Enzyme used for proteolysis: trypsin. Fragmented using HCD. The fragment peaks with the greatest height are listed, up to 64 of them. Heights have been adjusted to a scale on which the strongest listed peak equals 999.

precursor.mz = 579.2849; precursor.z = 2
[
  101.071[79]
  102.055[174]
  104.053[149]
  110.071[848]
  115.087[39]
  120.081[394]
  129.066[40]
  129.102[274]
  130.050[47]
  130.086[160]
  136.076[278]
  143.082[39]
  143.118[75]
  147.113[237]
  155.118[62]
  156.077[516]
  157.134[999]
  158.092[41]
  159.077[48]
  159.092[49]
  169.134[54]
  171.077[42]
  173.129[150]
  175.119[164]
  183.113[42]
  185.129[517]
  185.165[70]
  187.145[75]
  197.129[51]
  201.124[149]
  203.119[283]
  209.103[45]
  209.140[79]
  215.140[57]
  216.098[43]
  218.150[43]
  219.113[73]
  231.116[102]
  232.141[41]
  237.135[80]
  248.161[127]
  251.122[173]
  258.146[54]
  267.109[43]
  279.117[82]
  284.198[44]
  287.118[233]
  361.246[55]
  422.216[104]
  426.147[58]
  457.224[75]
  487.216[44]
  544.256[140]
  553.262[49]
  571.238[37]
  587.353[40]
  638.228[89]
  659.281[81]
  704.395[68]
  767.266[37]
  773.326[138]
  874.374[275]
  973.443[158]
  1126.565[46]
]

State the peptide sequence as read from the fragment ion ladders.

The precursor at m/z 579.2849, charge 2+, has a neutral mass of 1156.555 Da.

y series (read from the C-terminus; start 19.018, water plus a proton):
y1 156.077: +137.059 = H
y2 287.118: +131.041 = M
y4 457.224: +170.106 = tentatively A + V, or G + L/I, order unknown
y5 544.256: +87.032 = S
y6 659.281: +115.025 = D
y7 773.326: +114.045 = N
y8 874.374: +101.048 = T
y9 973.443: +99.069 = V
Going from the last y ion to the whole peptide (MH+): 184.12 = tentatively A + L/I, order unknown

Reading the b ions from the N-terminus, with a proton (1.007) as the start:
b2 185.129: +184.122 = tentatively A + L/I, order unknown
b3 284.198: +99.069 = V

Sequence with mass gaps: <gap 184.122>VTNDS<gap 170.106>MH.

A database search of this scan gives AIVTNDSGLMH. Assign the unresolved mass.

- AI: calculated 184.121, observed 184.122
- GL: calculated 170.106, observed 170.106
Its calculated mass is 1156.555 Da, and the precursor gives 1156.555.

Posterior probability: 99%
What each peak is: 156.077 (y1) | 287.118 (y2) | 457.224 (y4) | 544.256 (y5) | 659.281 (y6) | 773.326 (y7) | 874.374 (y8) | 973.443 (y9) | 185.129 (b2) | 284.198 (b3) | 157.134 (a2) | 173.129 (internal VT-CO) | 183.113 (internal VT-H2O) | 201.124 (internal VT) | 216.098 (internal TN) | 258.146 (internal SGL) | 104.053 (imm M) | 110.071 (imm H)